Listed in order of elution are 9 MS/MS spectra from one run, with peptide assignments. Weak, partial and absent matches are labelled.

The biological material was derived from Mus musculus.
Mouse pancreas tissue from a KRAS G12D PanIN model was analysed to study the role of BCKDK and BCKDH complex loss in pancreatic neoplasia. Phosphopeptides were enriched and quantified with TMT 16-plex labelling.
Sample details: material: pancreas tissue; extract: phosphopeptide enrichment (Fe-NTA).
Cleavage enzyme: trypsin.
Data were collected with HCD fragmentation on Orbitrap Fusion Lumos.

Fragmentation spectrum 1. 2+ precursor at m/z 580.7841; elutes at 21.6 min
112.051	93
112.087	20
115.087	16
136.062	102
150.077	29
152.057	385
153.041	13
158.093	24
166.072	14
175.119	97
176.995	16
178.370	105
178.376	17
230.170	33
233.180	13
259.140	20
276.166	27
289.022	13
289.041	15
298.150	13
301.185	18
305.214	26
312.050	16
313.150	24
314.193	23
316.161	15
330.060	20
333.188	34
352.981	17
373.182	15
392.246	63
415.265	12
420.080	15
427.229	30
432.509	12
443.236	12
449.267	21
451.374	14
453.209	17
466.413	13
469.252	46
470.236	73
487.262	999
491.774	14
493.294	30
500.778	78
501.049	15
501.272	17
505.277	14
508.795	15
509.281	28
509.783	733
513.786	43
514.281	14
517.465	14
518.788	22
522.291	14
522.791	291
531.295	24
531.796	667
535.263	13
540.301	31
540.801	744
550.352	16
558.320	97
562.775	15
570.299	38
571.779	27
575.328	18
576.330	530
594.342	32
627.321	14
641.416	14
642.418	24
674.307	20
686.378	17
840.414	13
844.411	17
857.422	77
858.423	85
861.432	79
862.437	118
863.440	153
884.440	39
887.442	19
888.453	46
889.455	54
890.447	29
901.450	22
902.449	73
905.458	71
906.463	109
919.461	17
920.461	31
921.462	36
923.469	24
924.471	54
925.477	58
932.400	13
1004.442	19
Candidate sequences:
1) (tmtpro)-STT(ph)PGGTR	very strong, 99%
Elemental formula: C38[13C]7H79N12[15N]2O19P
Precursor error: -1.9 ppm
Precursor neutral mass: 1159.554 Da
Fragment assignments: imm. R-NH3 112.09, y1-NH3 158.09, y1 175.12, y2-NH3 259.14, y2 276.17, whole tag 305.21, int(PGGT) 313.15, y3-NH3 316.16, y3 333.19, y4-NH3 373.18, b1 392.25, y5-H2O 469.25, y5-NH3 470.24, y5 487.26, b2 493.29, parent-H3PO4++ 531.80, y6-H3PO4 570.30, parent-H2O++ 571.78, b3-H3PO4 576.33, b3 674.31

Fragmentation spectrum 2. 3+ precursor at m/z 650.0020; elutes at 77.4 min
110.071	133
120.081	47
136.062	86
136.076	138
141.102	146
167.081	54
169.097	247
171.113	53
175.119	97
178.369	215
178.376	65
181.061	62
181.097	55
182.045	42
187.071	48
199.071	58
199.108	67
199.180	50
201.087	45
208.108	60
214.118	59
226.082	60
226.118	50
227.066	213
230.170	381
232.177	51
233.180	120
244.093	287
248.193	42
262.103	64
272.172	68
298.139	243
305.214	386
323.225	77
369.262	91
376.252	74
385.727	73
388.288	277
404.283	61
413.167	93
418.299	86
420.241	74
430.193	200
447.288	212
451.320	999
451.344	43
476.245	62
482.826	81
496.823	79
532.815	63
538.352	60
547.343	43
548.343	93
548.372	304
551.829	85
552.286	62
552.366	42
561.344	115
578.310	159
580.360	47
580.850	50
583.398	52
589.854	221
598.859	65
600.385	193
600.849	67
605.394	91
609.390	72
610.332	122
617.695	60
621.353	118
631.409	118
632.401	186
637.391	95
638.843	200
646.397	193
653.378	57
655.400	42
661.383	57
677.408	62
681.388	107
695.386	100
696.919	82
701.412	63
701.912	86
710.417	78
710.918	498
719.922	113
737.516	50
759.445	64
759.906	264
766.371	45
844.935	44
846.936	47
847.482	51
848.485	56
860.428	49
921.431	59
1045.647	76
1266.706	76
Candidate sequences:
1) (tmtpro)-K(tmtpro)SS(ph)VEGLEPAEN	moderate, 70%
2) (tmtpro)-K(tmtpro)S(ph)SVEGLEPAEN	very weak, 25%
The fragments leave the site open.
Species: Mus musculus
Precursor neutral mass: 1946.984 Da
Fragment assignments for the leading candidate: y2-H2O 244.09, y2 262.10, int(EPA) 298.14, whole tag 305.21, b1++ 369.26, y4-NH3 413.17, y4 430.19, b3-H3PO4++ 447.29, b4-H3PO4++ 496.82, b5-H3PO4++ 561.34, b6-H3PO4++ 589.85, b5++ 610.33, b6++ 638.84, b7-H3PO4++ 646.40, b7++ 695.39, b8-H3PO4++ 710.92, b1 737.52, b9-H3PO4++ 759.45, b8++ 759.91

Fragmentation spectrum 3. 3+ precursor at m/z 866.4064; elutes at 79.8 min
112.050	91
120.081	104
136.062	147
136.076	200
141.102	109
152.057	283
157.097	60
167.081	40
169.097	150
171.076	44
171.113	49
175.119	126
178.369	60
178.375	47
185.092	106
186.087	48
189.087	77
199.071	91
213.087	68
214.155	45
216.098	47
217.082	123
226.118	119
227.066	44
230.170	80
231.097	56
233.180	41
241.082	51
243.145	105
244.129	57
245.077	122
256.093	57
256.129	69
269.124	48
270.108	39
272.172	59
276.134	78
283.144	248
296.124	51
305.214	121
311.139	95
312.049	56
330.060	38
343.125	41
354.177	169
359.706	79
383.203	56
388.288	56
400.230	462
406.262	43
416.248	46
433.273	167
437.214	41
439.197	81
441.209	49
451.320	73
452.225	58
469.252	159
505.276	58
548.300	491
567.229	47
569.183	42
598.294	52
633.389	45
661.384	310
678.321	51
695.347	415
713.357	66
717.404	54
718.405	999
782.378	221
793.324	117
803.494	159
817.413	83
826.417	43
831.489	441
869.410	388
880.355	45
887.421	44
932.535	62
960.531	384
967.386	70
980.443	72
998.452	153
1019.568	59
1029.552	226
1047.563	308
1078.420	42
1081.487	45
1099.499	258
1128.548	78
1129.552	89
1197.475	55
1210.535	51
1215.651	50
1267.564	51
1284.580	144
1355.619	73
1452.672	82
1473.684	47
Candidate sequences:
1) (tmtpro)-QDLGLESPAGQTESSPES(ph)PQR	very strong, 99%
Elemental formula: C98[13C]7H171N28[15N]2O44P
Precursor error: -0.2 ppm
Species: Mus musculus
Precursor neutral mass: 2596.197 Da
Fragment assignments: int(PA-CO) 141.10, int(SP-CO) 157.10, int(SP-H2O) 167.08, int(PA) 169.10, int(LG) 171.11, y1 175.12, int(SP) 185.09, int(GQ) 186.09, int(ES-CO) 189.09, int(ES-H2O) 199.07, int(TE-H2O) 213.09, int(ES) 217.08, int(PQ) 226.12, int(TE) 231.10, int(SPA) 256.13, whole tag 305.21, int(PAGQ) 354.18, y3-NH3 383.20, y3 400.23, b1 433.27, y4-H3PO4 469.25, b2 548.30, y4 567.23, y5-H3PO4 598.29, a3 633.39, b3 661.38, y6-H3PO4 695.35, b4 718.41, y7-H3PO4 782.38, y6 793.32, a5 803.49, b5 831.49, y8-H3PO4 869.41, y7 880.36, a6 932.54, b6 960.53, y8 967.39, y9-H3PO4 998.45, a7 1019.57, b7-H2O 1029.55, b7 1047.56, y9-H2O 1078.42, y10-H3PO4 1099.50, y10 1197.48, b9 1215.65, y12-H3PO4 1284.58, y13-H3PO4 1355.62, y14-H3PO4 1452.67

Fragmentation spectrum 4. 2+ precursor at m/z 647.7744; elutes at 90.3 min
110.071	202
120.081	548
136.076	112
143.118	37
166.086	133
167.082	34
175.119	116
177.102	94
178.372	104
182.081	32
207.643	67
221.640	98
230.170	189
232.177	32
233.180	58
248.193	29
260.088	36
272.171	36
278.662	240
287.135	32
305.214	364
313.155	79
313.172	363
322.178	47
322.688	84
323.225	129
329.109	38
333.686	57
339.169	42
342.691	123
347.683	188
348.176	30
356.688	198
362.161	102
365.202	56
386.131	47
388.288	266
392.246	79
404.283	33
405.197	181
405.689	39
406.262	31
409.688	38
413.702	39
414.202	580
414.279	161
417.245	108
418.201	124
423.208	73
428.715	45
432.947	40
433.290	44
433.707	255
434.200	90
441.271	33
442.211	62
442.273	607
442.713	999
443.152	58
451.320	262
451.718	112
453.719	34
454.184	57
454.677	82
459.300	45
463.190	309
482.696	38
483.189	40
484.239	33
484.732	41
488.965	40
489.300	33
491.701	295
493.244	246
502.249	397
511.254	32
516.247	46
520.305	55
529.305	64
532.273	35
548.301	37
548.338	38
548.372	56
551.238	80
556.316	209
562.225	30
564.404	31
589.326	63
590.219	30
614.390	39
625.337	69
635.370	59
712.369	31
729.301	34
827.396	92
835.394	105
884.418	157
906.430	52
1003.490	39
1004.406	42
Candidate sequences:
1) (tmtpro)-HNS(ph)SDGFF	strong, 85%
2) (tmtpro)-HNSS(ph)DGFF	very weak, 10%
The fragments leave the site open.
Elemental formula: C48[13C]7H77N12[15N]2O20P
Precursor error: -0.7 ppm
Species: Mus musculus
Precursor neutral mass: 1293.534 Da
Fragment assignments for the leading candidate: imm. H 110.07, imm. F 120.08, y1 166.09, int(SDG) 260.09, whole tag 305.21, y2 313.16, b4-H3PO4++ 356.69, b5-H3PO4++ 414.20, a1 414.28, b1 442.27, b6-H3PO4++ 442.71, b5-H2O++ 454.18, b5-NH3++ 454.68, b5++ 463.19, b6-H2O++ 482.70, b6-NH3++ 483.19, b6++ 491.70, b7-H3PO4++ 516.25, b2 556.32, b3-H3PO4 625.34, b4-H3PO4 712.37, b5-H3PO4 827.40, b6-H3PO4 884.42

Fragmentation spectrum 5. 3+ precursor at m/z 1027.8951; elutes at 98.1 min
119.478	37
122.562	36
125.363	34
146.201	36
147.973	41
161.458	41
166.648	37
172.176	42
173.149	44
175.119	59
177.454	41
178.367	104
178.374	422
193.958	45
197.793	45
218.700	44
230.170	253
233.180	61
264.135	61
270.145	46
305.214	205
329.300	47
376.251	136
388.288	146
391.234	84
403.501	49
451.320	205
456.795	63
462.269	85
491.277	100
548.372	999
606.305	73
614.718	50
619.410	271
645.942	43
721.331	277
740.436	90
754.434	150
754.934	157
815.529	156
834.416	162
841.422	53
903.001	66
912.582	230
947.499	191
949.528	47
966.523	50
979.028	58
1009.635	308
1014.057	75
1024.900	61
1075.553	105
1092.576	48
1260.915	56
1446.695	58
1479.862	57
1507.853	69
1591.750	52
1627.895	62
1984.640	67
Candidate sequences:
1) (tmtpro)-ADDDIIQK(tmtpro)PAETS(ph)PPPVAPK(tmtpro)	strong, 90%
2) (tmtpro)-ADDDIIQK(tmtpro)PAET(ph)SPPPVAPK(tmtpro)	very weak, 10%
The fragments leave the site open.
Elemental formula: C116[13C]21H225N26[15N]6O44P
Precursor error: +0.6 ppm
Species: Mus musculus
Precursor neutral mass: 3080.663 Da
Fragment assignments for the leading candidate: whole tag 305.21, b1 376.25, int(PPPV) 391.23, y1 451.32, y6++ 456.80, int(PPPVA) 462.27, b2 491.28, y2 548.37, b3 606.31, y3 619.41, b4 721.33, b8++ 754.43, b8++ isotope 754.93, y5 815.53, b5 834.42, b11++ 903.00, y6 912.58, b6 947.50, y7 1009.64, b7 1075.55, a8 1479.86, b8 1507.85

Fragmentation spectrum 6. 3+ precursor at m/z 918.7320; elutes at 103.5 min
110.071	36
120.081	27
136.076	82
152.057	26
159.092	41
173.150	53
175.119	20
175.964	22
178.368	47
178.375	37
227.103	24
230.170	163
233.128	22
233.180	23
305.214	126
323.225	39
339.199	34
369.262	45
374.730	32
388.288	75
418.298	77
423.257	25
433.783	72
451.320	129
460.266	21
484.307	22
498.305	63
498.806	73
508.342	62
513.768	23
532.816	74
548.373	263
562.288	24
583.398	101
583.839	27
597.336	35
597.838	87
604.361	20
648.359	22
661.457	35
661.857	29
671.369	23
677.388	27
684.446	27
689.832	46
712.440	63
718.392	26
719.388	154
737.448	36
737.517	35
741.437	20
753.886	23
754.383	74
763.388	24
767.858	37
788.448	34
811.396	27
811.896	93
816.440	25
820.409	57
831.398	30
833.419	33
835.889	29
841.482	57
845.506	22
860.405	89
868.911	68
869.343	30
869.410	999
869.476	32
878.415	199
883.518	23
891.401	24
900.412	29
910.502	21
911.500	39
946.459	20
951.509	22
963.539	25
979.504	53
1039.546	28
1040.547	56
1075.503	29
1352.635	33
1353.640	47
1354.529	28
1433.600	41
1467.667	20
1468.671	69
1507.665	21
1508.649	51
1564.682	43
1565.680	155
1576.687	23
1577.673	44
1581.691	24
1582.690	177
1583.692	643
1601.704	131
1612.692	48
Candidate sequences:
1) (tmtpro)-IASET(ph)HS(ph)EGS(ph)EYEELPK(tmtpro)	very weak, 15%
2) (tmtpro)-IAS(ph)ETHS(ph)EGS(ph)EYEELPK(tmtpro)	very weak, 15%
3) (tmtpro)-IASET(ph)HS(ph)EGSEY(ph)EELPK(tmtpro)	very weak, 10%
4) (tmtpro)-IASETHS(ph)EGS(ph)EY(ph)EELPK(tmtpro)	very weak, 10%
The fragments leave the site open.
Precursor neutral mass: 2753.174 Da
Fragment assignments for the leading candidate: imm. H 110.07, imm. Y 136.08, whole tag 305.21, b1 418.30, y1 451.32, y2 548.37, y3 661.46, y8++ 689.83, b5-H3PO4 788.45, b12-H3PO4++ 869.34

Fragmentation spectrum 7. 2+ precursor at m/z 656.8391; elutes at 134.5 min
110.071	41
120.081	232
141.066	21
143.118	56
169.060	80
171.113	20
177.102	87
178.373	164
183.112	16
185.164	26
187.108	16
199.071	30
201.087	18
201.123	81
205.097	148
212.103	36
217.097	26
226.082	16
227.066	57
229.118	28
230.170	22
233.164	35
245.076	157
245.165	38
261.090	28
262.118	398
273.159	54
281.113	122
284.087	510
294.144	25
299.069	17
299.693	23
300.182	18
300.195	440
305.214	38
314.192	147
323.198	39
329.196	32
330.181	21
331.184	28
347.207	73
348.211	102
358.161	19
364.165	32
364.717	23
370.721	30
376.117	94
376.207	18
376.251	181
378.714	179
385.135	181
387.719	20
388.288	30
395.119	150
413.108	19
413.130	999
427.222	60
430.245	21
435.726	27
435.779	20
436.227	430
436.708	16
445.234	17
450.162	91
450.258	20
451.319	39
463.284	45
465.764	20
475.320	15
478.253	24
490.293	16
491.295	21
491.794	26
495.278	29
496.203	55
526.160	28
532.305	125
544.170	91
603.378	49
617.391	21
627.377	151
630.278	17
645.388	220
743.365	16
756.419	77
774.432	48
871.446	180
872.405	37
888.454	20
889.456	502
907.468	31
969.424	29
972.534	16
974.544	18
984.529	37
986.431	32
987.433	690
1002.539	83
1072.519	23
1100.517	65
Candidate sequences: unassigned
Precursor neutral mass: 1311.664 Da

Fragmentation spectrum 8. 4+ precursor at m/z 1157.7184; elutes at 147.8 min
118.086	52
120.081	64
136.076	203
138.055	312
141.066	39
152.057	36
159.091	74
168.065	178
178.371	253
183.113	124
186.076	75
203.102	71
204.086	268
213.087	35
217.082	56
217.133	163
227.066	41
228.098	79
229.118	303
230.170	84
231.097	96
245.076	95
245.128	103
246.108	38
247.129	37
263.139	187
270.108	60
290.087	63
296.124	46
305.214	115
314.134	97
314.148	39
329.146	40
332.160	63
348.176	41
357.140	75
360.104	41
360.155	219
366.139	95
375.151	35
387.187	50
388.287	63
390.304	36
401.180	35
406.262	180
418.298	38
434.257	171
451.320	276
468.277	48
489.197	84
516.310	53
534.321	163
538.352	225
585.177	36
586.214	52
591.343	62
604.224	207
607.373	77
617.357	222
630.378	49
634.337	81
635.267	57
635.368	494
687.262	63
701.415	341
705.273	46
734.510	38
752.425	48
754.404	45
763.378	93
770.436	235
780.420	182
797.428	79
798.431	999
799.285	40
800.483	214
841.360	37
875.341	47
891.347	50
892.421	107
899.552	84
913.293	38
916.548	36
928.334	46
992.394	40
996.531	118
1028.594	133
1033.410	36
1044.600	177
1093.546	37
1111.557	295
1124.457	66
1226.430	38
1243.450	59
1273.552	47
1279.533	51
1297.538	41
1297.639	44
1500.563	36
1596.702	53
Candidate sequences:
1) (tmtpro)-TQTYPTDWS(ph)DDESNNPFSSTDANGDSNPFDEDTTSGTEV	very weak, 20%
2) (tmtpro)-TQTYPTDWSDDESNNPFSSTDANGDS(ph)NPFDEDTTSGTEV	very weak, 15%
3) (tmtpro)-TQTYPTDWSDDESNNPFSS(ph)TDANGDSNPFDEDTTSGTEV	very weak, 15%
4) (tmtpro)-TQTYPTDWSDDESNNPFS(ph)STDANGDSNPFDEDTTSGTEV	very weak, 15%
The fragments leave the site open.
Precursor neutral mass: 4626.844 Da
Fragment assignments for the leading candidate: y1 118.09, imm. F 120.08, imm. Y 136.08, imm. W 159.09, int(TSG-H2O) 228.10, y2-H2O 229.12, int(TSG) 246.11, y2 247.13, int(PTD-H2O) 296.12, whole tag 305.21, int(PTD) 314.13, int(PFS-H2O) 314.15, int(PFS) 332.16, y3 348.18, int(DDE) 360.10, int(PFD) 360.16, int(STDA) 375.15, y4-H2O 387.19, b1 406.26, int(PFDE) 489.20, b2-H2O 516.31, b2 534.32, int(PFDED) 604.22, a3 607.37, b3-H2O 617.36, int(PFSSTD) 635.27, b3 635.37, int(PFDEDT) 705.27, a4 770.44, b4-H2O 780.42, b4 798.43, b6 996.53, b7-H2O 1093.55, b7 1111.56, y12-H2O 1279.53, y12 1297.54, b8 1297.64, b11-H3PO4 1596.70

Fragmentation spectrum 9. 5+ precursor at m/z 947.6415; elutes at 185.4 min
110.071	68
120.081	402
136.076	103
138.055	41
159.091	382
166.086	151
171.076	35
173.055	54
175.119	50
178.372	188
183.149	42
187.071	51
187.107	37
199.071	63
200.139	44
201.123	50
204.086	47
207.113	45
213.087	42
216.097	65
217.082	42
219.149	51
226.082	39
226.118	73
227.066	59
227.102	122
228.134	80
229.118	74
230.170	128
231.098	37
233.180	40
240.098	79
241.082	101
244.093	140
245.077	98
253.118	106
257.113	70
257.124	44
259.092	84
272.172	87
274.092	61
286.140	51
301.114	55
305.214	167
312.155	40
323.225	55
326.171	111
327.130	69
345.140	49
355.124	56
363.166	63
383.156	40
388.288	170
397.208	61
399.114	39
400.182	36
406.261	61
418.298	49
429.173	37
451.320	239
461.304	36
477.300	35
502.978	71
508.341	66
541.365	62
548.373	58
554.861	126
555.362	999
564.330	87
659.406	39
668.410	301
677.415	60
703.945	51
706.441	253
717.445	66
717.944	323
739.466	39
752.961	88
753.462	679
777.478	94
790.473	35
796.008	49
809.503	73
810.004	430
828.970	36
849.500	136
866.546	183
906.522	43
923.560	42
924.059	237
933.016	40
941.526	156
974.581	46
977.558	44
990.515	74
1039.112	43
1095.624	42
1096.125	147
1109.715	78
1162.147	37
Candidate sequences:
1) (tmtpro)-TASIK(tmtpro)PEVALLDTQDMENMS(ph)DDDGWEFVNLGDQQSF	moderate, 75%
2) (tmtpro)-TASIK(tmtpro)PEVALLDTQDMENMSDDDGWEFVNLGDQQS(ph)F	very weak, 10%
The fragments leave the site open.
Species: Mus musculus
Precursor neutral mass: 4733.171 Da
Fragment assignments for the leading candidate: imm. F 120.08, imm. W 159.09, y1 166.09, int(DG) 173.06, int(DT-H2O) 199.07, int(NL-CO) 200.14, int(SI) 201.12, int(QS) 216.10, int(DT) 217.08, int(PE) 227.10, int(NL) 228.13, int(EV) 229.12, int(QD) 244.09, y2 253.12, int(QQ) 257.12, int(LGD) 286.14, int(GDQ) 301.11, whole tag 305.21, int(PEV) 326.17, int(DTQ-H2O) 327.13, int(DTQ) 345.14, y3-H2O 363.17, int(PEVA) 397.21, int(NLGD) 400.18, b1 406.26, int(GDQQ) 429.17, b2 477.30, b5++ 555.36, b3 564.33, b4-H2O 659.41, b7++ 668.41, b4 677.42, b8++ 717.94, b9++ 753.46, b10++ 810.00, b11++ 866.55, b12++ 924.06, b13++ 974.58, b15++ 1096.13, b5 1109.72